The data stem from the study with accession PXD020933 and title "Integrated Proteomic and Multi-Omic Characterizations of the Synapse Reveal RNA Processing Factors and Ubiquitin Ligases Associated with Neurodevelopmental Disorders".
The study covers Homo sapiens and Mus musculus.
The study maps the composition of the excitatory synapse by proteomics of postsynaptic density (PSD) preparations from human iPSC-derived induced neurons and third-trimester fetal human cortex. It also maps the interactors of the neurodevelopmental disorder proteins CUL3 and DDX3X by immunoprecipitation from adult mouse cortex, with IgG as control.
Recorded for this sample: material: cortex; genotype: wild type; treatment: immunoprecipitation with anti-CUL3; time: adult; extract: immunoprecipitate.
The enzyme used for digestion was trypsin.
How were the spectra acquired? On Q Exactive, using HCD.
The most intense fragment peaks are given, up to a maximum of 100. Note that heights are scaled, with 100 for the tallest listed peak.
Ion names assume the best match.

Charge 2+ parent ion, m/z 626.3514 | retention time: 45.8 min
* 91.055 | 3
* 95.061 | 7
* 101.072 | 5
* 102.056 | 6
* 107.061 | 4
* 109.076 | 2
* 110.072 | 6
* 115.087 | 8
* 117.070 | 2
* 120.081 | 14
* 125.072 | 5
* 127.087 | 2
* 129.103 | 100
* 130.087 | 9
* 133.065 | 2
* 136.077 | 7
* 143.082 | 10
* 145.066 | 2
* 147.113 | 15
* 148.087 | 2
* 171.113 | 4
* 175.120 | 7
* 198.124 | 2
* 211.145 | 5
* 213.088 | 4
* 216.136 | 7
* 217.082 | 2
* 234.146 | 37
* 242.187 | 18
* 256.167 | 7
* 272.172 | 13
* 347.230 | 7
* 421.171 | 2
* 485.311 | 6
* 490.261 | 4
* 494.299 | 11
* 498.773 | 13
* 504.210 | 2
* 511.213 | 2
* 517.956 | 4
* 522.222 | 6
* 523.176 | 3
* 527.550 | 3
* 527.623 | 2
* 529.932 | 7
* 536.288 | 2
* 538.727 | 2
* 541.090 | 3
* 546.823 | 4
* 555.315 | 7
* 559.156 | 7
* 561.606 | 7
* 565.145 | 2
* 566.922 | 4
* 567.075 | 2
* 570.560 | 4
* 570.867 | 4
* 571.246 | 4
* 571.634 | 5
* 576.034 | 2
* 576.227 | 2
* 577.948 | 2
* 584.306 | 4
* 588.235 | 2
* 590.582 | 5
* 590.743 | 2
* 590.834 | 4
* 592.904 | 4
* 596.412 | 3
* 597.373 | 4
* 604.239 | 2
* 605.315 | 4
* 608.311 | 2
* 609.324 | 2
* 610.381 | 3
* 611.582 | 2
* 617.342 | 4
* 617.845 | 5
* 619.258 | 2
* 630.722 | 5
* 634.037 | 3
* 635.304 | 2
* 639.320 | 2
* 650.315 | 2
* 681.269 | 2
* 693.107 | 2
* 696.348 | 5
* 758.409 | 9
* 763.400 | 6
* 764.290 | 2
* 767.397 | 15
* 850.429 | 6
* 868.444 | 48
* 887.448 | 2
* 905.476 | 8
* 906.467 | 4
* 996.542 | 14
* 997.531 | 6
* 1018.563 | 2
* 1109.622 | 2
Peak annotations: 115.09: a2, 120.08: imm F, 125.07: b2-H2O, 129.10: y1-H2O, 130.09: y1-NH3, 143.08: b2, 147.11: y1, 216.14: y2-H2O, 234.15: y2, 242.19: internal LK, 256.17: b3, 347.23: y3, 421.17: internal ASDF, 485.31: b5, 490.26: y9-NH3++, 494.30: y4, 498.77: y9++, 555.32: y10++, 590.83: y11++, 609.32: y5, 617.34: p-H2O++, 617.85: p-NH3++, 758.41: b8, 767.40: y7, 850.43: y8-H2O, 868.44: y8, 905.48: b9, 996.54: y9, 1018.56: b10, 1109.62: y10
Candidates:
1. AALKTASDFISK, 99%
Modified residues: none
Bonds covered: 10 of 11
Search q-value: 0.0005